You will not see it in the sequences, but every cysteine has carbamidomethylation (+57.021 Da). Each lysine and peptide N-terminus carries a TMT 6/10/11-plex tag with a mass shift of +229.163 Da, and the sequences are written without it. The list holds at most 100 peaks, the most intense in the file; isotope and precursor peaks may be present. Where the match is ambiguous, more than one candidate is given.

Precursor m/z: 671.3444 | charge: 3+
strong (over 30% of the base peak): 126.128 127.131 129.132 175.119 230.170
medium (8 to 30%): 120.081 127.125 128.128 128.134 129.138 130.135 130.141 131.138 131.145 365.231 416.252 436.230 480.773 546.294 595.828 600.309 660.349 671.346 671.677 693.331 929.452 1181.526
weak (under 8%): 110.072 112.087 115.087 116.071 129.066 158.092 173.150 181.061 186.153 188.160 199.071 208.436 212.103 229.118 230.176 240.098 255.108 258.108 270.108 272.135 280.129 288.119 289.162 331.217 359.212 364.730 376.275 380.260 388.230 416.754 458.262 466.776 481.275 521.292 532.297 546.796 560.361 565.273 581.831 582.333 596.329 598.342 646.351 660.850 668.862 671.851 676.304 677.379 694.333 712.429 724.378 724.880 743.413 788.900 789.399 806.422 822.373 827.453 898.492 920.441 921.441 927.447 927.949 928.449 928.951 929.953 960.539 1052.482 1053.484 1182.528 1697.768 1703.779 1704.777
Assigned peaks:
175.12  y_1+
289.16  y_2+
436.23  y_3+
565.27  y_4+
693.33  y_5+
822.37  y_6+
921.44  y_7+
1052.48  y_8+
1181.53  y_9+
359.21  b_1+
416.25  b_3++
960.54  b_4+
480.77  b_4++
546.29  b_5++
595.83  b_6++
660.35  b_7++
724.38  b_8++
788.90  b_9++
158.09  y_1-NH3+
272.14  y_2-NH3+
676.30  y_5-NH3+
331.22  a_1+
671.35  precursor+++
229.12  internal VE
240.10  internal EQ-H2O
258.11  internal EQ
112.09  imm R-NH3
120.08  imm F
230.17  tag ion
126.13  reporter
127.13  reporter
127.13  reporter
128.13  reporter
128.13  reporter
129.13  reporter
129.14  reporter
130.14  reporter
130.14  reporter
131.14  reporter
131.15  reporter
416.75  b_3++ M+1
481.28  b_4++ M+1
546.80  b_5++ M+1
596.33  b_6++ M+1
660.85  b_7++ M+1
671.68  precursor+++ M+1
694.33  y_5+ M+1
724.88  b_8++ M+1
789.40  b_9++ M+1
1053.48  y_8+ M+1
1182.53  y_9+ M+1
Ranking: {"EKDEMVEQEFNR": "secure"}
Modifications: only the fixed ones
Precursor error: +1.4 ppm
Share of listed intensity explained: 77%
Protein match: Lysine-specific histone demethylase 1A (KDM1A, O60341)
Protein positions: 373-384
Protein's organism: Homo sapiens
Precursor neutral mass: 2011.011 Da
Residues whose order the peaks leave open: K2-D3

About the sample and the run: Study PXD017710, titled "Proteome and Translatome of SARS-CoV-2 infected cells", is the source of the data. The biological material was derived from Homo sapiens. The sample: run type: fraction series; material: cells; fraction: 1. The peptides result from digestion with trypsin. Spectra from Q Exactive HF, fragmentation method HCD.